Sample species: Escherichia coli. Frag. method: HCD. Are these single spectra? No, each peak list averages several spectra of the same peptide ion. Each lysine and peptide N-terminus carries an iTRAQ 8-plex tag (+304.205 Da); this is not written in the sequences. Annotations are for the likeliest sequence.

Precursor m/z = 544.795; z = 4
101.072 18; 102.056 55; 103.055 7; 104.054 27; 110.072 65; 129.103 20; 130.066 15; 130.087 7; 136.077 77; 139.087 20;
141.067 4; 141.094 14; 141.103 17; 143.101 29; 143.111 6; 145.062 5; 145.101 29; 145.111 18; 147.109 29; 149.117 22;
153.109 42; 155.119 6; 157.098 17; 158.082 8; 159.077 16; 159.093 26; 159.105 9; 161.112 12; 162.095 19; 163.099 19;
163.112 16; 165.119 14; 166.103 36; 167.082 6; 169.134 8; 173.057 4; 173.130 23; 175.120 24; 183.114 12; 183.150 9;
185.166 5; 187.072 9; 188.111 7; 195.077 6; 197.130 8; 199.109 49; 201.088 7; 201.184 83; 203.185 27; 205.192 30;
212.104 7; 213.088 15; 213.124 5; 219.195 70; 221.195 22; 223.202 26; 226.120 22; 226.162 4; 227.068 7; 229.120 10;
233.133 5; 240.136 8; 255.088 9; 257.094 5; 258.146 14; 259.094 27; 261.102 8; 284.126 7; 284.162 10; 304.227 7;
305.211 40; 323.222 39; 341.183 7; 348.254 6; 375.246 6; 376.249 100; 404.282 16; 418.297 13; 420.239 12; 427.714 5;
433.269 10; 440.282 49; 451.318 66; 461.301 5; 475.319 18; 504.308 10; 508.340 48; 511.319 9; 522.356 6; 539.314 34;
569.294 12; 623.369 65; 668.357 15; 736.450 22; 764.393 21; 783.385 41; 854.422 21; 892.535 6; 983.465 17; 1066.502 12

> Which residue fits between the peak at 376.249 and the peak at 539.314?
Gap of 163.065 observed, consistent with residue mass 163.063 for tyrosine (Y).

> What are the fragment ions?
y1 = 451.32 | y1++ = 226.16 | y2 = 508.34 | y3 = 623.37 | y4 = 736.45 | y6 = 892.54 | b1 = 376.25 | b2 = 539.31 | b3 = 668.36 | b4 = 783.39 | b5 = 854.42 | b6 = 983.47 | b7-H2O = 1066.50 | a1 = 348.25 | a2 = 511.32 | internal VTG-H2O = 240.14 | internal VTG = 258.15 | E immonium = 102.06 | Y immonium = 136.08 | cleaved tag = 305.21

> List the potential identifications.
AYEDAETVTGVIN[+0.9840]GK (confident)

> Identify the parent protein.
Small ribosomal subunit protein bS1 (rpsA, P0AG67), residues 101 to 115.

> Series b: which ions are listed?
b1, b2, b3, b4, b5 and b6.